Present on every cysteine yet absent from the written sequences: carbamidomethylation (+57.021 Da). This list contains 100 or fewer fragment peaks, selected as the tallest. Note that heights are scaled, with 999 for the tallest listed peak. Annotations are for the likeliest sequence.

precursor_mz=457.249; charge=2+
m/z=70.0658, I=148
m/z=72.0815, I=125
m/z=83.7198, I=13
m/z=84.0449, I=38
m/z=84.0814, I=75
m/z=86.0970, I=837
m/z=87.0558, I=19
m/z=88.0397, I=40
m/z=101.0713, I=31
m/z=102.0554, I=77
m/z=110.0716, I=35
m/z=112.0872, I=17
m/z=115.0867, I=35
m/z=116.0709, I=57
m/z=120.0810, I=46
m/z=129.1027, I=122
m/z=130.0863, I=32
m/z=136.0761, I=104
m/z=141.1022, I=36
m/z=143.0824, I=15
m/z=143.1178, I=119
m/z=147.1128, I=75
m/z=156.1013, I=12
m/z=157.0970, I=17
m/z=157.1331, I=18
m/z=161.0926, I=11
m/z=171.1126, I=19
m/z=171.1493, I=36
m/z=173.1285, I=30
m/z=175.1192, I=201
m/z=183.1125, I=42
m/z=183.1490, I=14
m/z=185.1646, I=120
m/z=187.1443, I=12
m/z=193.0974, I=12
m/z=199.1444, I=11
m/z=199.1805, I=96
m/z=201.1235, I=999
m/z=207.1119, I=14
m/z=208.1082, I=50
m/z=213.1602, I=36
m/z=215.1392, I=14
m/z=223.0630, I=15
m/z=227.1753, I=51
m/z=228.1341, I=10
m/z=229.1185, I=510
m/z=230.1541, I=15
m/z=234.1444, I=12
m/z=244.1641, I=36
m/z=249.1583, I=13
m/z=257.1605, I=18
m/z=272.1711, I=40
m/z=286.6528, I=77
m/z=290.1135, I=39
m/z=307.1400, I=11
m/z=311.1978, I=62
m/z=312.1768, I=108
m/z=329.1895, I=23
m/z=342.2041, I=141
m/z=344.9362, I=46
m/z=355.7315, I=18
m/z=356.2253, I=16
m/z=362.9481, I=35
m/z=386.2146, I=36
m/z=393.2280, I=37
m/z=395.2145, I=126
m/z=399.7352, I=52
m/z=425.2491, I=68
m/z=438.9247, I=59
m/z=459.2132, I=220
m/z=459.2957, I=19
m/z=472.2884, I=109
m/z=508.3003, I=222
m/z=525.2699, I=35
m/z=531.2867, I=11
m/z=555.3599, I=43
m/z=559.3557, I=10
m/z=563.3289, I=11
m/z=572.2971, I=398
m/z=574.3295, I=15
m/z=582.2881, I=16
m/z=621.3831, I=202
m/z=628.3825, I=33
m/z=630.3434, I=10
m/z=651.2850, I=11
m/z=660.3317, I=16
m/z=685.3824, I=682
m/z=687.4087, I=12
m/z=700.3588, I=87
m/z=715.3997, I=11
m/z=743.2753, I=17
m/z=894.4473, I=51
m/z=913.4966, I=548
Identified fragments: 86.10 imm. L/I, 88.04 a1, 110.07 imm. H, 112.09 imm. R-NH3, 175.12 y1, 199.18 internal-LL-CO, 201.12 a2, 227.18 internal-LL, 229.12 b2, 286.65 y4(2+), 312.18 y2, 342.20 b3, 395.21 y3-CH4SO, 399.74 y6(2+), 425.25 parent-CH4SO(2+), 459.21 y3, 508.30 y4-CH4SO, 572.30 y4, 621.38 y5-CH4SO, 685.38 y5, 913.50 parent
Peptide: DLLLM[Oxidation]HR (very high, 99%)
PTMs: oxidation on M5
Elemental formula: C39H68N12O11S
Bond coverage: 6 of 6
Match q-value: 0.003
Measured neutral mass: 912.483 Da
Residues the ladder does not order: none

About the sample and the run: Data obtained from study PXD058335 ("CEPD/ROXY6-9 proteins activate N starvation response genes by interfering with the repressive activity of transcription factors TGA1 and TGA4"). Material from Arabidopsis thaliana was analysed. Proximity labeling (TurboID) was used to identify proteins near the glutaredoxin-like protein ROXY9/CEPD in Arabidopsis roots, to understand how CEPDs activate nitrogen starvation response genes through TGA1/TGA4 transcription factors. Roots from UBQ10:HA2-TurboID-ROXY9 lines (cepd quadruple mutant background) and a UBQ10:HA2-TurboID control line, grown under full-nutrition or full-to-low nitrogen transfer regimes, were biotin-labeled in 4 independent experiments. Experimental condition: strain: Col-0; material: root; treatment: biotin 150 µM, 1 h; extract: streptavidin pull-down of biotinylated proteins. Proteins were subjected to digestion with trypsin. Instrument of acquisition: Q Exactive HF. Where isotope peaks gave a fragment's charge, it was converted to its singly charged m/z.